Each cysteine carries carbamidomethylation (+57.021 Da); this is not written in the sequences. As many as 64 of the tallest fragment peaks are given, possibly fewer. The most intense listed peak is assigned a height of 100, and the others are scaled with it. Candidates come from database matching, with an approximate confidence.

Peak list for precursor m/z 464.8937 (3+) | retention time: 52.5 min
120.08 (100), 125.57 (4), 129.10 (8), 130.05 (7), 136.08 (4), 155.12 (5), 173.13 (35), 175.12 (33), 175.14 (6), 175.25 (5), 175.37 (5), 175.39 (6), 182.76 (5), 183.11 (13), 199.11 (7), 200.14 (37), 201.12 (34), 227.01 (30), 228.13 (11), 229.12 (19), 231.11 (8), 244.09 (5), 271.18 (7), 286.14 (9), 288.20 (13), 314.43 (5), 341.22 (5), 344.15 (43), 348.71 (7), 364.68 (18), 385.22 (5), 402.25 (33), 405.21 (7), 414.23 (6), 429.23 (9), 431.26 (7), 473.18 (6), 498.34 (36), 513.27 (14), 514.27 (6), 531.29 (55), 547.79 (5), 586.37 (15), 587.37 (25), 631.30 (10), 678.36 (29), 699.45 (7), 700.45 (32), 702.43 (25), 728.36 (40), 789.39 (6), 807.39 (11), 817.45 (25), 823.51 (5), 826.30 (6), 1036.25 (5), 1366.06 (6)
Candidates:
1. LDDIEEFENIR	99%
Formula: C60H93N15O23 | Matched intensity: 49% | Bond coverage: 8 of 10 | Protein match: Anaphase-promoting complex subunit CDC26 (CDC26, Q8NHZ8) | Organism: Homo sapiens | Measured neutral mass: 1391.659 Da | Residues the ladder does not order: L1-D2, I4-E5
Peaks accounted for: {"y(1)": 175.12, "y(2)": 288.20, "y(3)": 402.25, "y(4)": 531.29, "y(5)": 678.36, "y(6)": 807.39, "b(2)": 229.12, "b(3)": 344.15, "y(2)-NH3": 271.18, "y(3)-NH3": 385.22, "y(4)-H2O": 513.27, "y(4)-NH3": 514.27, "y(6)-H2O": 789.39, "a(2)": 201.12, "internal NI-CO": 200.14, "internal NI": 228.13, "internal EN": 244.09, "immonium F": 120.08}
Probable co-eluting peptide: LDGFPLLR/2 at m/z 465.77, with b(3) 286.14, y(4) 498.34, y(6) 702.43, y(7) 817.45

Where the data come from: The sample is from Homo sapiens. Digestion was done with trypsin. The instrument in this experiment was Orbitrap Exploris 480; ions were fragmented by HCD.